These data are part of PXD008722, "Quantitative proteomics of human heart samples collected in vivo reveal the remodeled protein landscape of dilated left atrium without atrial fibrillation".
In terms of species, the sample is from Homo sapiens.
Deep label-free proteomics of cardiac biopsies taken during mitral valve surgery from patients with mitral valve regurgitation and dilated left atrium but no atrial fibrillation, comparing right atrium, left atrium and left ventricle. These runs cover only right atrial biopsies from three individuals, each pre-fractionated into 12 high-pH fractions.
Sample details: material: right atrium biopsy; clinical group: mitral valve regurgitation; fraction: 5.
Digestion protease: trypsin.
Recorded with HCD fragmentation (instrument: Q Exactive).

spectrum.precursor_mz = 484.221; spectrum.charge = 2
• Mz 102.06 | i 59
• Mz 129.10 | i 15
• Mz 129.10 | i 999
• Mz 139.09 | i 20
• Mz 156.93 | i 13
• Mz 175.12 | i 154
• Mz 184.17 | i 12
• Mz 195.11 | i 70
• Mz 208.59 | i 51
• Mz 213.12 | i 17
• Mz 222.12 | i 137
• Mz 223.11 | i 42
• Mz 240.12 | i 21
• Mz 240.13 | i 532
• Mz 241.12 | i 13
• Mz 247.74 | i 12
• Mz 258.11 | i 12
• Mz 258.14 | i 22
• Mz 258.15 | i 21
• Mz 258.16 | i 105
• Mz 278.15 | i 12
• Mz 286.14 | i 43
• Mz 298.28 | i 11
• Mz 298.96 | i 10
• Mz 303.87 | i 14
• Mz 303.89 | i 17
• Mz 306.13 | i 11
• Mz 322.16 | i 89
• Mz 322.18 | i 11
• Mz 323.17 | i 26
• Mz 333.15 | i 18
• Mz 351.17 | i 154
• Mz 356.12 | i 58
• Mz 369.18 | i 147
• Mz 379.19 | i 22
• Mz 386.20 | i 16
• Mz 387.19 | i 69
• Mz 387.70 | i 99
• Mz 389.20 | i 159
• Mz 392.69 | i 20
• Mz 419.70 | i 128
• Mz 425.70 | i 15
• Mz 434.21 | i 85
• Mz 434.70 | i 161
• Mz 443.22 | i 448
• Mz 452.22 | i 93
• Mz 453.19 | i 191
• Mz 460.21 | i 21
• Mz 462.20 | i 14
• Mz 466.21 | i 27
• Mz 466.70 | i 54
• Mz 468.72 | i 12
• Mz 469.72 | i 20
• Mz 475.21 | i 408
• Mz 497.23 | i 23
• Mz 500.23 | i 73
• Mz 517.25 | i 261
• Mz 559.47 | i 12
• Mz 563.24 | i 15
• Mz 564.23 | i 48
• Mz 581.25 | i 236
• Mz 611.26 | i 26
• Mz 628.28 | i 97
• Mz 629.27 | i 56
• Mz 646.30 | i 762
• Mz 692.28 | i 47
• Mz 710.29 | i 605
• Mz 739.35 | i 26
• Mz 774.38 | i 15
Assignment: EKEQMM(+15.99)R (very high, 98%)
Chemical formula: C37H66N12O14S2; Share of listed intensity explained: 59%; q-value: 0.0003; Taxon: Homo sapiens; Order taken from the database: none
Matched peaks: a1 (102.06) | y1 (175.12) | b2-H2O (240.13) | b2-NH3 (241.12) | int(EQ) (258.11) | b2 (258.15) | y2-CH4SO (258.16) | y2 (322.16) | b3-H2O (369.18) | int(KEQ) (386.20) | b3 (387.19) | y6-CH4SO++ (387.70) | y3-CH4SO (389.20) | y6++ (419.70) | precursor-CH4SO++ (452.22) | y3 (453.19) | precursor-H2O++ (475.21) | b4-H2O (497.23) | y4-CH4SO (517.25) | y4-H2O (563.24) | y4-NH3 (564.23) | y4 (581.25) | y5-CH4SO (646.30) | y5-H2O (692.28) | y5 (710.29)